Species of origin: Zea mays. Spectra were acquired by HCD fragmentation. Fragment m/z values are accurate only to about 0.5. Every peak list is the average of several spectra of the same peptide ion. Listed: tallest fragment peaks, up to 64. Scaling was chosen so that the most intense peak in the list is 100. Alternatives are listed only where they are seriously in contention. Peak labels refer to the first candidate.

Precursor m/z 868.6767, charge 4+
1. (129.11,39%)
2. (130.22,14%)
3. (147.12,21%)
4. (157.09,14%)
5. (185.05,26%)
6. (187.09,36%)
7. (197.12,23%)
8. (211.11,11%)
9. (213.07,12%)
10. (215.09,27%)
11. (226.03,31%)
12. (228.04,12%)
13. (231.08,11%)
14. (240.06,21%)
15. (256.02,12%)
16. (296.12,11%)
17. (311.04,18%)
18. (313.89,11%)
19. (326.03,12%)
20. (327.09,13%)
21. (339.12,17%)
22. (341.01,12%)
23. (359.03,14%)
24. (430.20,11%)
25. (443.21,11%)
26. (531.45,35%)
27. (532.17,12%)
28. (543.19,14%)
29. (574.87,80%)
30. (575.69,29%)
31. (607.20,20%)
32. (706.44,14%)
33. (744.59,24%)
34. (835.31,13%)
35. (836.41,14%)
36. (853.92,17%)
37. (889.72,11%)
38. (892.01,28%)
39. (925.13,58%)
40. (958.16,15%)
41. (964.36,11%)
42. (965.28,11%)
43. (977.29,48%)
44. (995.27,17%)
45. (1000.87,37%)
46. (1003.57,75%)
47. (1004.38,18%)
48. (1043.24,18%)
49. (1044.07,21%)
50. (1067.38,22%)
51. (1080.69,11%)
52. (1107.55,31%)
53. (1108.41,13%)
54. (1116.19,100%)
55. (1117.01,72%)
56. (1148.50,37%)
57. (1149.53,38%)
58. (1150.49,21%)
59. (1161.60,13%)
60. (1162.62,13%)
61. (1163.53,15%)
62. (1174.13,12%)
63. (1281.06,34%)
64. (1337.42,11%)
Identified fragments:
m/z 147.12: y1 +K
m/z 1067.38: y9
m/z 1003.57: y18++
m/z 1116.19: y20++ +PK
m/z 1174.13: y21++ +D
m/z 1281.06: y23++ +TL
m/z 925.13: y25+++ +VL
m/z 977.29: y27+++ +GV
m/z 1000.87: y28+++ +A
m/z 215.09: b2 +IT
m/z 543.19: b5 +EQA
m/z 129.11: y1-H2O
m/z 231.08: y2-NH3
m/z 197.12: b2-H2O
m/z 187.09: a2
m/z 1107.55: b11-H2O or y20-H2O++
Sequences that fit:
1. ITEQAGVVLTLDPKPIQGDWN(deam)GAGC(cam)HTNYSTK 80%
2. ITEQAGVVLTLDPKPIQ(deam)GDWNGAGC(cam)HTNYSTK 5%
3. other 15%
These differ only in where the modification sits.